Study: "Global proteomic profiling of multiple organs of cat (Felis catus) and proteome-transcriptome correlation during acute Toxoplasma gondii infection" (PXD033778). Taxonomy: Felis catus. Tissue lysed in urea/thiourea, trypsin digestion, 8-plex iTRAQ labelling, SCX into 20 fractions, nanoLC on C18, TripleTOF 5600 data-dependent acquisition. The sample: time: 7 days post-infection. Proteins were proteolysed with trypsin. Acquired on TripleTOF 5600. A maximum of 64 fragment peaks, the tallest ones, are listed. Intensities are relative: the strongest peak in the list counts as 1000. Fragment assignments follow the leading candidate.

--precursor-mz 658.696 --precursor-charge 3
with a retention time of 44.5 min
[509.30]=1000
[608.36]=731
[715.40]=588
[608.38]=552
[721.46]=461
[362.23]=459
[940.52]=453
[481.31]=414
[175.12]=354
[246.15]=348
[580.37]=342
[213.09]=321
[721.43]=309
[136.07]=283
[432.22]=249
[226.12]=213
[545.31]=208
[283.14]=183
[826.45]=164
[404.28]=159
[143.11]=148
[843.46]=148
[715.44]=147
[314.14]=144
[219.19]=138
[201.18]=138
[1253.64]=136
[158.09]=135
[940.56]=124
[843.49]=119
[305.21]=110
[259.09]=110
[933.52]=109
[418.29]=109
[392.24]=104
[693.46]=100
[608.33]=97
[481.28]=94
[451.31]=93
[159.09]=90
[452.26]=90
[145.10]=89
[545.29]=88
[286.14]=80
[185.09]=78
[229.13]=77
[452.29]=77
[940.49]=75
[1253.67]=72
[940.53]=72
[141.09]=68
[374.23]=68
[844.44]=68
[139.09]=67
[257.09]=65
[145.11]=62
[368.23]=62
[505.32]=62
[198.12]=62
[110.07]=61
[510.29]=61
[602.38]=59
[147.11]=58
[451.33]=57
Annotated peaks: {"y1-NH3": 158.09, "y1": 175.12, "int PD-CO": 185.09, "int PD": 213.09, "int PQ": 226.12, "y2-NH3": 229.13, "y2": 246.15, "cleaved tag": 305.21, "b1": 362.23, "y4": 432.22, "a2": 481.31, "b2": 509.30, "y5": 545.31, "a3": 580.37, "b3": 608.36, "a4": 693.46, "y7": 715.40, "b4": 721.46, "y8-NH3": 826.45, "y8": 843.46, "b6": 933.52, "y9": 940.52, "y12": 1253.64}
Candidates:
1. [+304.2054]-GFVLPDTPQGLLGEAR - confident
Modified residues: an iTRAQ 8-plex tag on the N-terminus
Elemental formula: C82[13C]7H144N23[15N]O26
Theoretical neutral mass: 1973.0889 Da
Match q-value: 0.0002
Organism: Felis catus